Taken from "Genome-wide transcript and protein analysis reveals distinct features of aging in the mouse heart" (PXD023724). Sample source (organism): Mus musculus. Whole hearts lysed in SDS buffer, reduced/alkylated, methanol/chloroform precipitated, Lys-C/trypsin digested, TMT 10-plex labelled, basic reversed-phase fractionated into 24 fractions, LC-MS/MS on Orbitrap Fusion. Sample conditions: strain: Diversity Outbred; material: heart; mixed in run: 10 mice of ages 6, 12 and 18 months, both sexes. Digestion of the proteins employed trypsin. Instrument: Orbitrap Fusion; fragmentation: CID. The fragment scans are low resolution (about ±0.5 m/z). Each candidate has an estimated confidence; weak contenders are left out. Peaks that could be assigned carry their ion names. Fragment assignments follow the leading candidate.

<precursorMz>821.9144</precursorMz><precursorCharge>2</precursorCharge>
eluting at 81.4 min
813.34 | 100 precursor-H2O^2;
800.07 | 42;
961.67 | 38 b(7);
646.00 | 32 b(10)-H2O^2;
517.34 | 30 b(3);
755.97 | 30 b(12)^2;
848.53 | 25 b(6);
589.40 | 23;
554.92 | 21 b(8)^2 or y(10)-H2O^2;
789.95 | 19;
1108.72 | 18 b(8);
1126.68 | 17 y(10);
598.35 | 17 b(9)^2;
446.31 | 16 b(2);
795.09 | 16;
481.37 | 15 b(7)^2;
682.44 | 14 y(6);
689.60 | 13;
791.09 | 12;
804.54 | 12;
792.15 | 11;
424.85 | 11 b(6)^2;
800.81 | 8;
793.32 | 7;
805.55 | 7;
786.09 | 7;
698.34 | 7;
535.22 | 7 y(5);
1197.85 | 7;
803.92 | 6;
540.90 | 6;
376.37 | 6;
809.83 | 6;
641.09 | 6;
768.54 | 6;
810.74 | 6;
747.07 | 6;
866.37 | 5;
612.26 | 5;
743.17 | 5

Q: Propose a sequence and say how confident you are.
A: [+229.1629]-SEAPPHIFSISDN
Match probability: 0.99

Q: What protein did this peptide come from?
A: Myosin-6 (Myh6, Q02566), residues 148 to 160 (not unique: other genes encoding it, 1).

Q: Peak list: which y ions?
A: y5, y6 and y10.

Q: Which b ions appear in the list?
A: b2, b3, b6, b7, b8, b9 and b12.